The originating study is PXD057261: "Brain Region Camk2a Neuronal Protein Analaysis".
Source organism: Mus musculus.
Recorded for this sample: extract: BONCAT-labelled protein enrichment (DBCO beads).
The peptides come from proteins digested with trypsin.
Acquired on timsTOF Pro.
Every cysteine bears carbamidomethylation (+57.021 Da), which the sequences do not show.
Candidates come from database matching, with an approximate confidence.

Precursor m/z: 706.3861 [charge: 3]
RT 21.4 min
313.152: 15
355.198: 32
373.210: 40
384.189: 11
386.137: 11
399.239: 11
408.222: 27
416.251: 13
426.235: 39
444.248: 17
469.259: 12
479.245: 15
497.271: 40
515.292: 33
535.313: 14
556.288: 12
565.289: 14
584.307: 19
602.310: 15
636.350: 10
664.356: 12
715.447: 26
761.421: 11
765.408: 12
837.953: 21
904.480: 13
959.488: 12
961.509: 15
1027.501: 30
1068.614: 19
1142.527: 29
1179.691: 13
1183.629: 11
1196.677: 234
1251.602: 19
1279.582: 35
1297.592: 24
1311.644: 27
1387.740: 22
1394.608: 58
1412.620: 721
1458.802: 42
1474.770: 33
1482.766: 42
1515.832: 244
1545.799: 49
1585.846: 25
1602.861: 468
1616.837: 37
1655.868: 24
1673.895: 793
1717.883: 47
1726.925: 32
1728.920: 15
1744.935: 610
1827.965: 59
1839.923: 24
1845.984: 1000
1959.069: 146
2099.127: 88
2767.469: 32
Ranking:
1. GTITAASGFDPLRDAEVLRK - probable, 90%
PTMs: none
Elemental formula: C92H153N27O30
Calculated mass: 2116.1277 Da
Protein: Annexin A11 (Anxa11, P97384)
Location: 190-209
Order not shown by the fragments: G1-T2, F9-D14, A15-K20
Peak labels:
- y(17), 1845.984
- y(15), 1673.895
- y(16), 1744.935
- y(14), 1602.861
- y(13), 1515.832
- y(18), 1959.069
- y(17)-H2O, 1827.965
- y(12), 1458.802
- b(6)-H2O, 497.271
- b(4), 373.210
- b(5)-H2O, 426.235
- y(16)-H2O, 1726.925
- b(4)-H2O, 355.198
- y(6), 715.447
- y(14)-NH3, 1585.846
- y(15)-H2O, 1655.868
- b(7)-H2O, 584.307
- b(5), 444.248
- b(7), 602.310
- y(10)-NH3, 1179.691
- a(5), 416.251